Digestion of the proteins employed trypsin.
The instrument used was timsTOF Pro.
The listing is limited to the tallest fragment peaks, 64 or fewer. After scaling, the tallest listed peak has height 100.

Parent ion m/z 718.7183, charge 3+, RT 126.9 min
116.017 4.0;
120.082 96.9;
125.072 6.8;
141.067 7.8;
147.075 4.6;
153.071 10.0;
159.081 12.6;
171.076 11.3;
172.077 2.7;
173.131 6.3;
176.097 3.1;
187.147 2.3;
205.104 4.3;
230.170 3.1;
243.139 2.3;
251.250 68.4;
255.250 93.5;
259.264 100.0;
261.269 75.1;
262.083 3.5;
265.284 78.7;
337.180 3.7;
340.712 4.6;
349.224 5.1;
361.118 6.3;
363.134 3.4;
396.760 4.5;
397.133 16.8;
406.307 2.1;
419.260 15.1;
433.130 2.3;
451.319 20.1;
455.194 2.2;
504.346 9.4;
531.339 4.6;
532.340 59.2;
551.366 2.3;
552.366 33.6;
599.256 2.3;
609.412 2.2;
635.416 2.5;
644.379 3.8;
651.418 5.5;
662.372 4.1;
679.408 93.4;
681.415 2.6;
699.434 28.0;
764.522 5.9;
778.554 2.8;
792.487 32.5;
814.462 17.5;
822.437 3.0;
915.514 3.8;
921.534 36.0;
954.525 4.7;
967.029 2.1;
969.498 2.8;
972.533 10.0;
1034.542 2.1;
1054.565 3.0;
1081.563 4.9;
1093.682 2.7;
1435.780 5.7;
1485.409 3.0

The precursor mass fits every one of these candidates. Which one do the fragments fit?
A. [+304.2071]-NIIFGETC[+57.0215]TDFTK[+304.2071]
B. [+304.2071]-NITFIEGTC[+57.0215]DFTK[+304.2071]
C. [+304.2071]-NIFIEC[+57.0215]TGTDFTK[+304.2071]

Choice C, [+304.2071]-NIFIEC[+57.0215]TGTDFTK[+304.2071]. The number of matched b and y ions is 8 for A, 6 for B and 12 for C.

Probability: 99%
Identified fragments:
120.08  imm F
679.41  b3
532.34  b2
921.53  b5
552.37  y2
792.49  b4
699.43  y3
451.32  y1
814.46  y4
419.26  b1
972.53  y6
504.35  a2
651.42  a3
1081.56  b6
954.53  y6-H2O
915.51  y5
262.08  internal C[+57.0215]T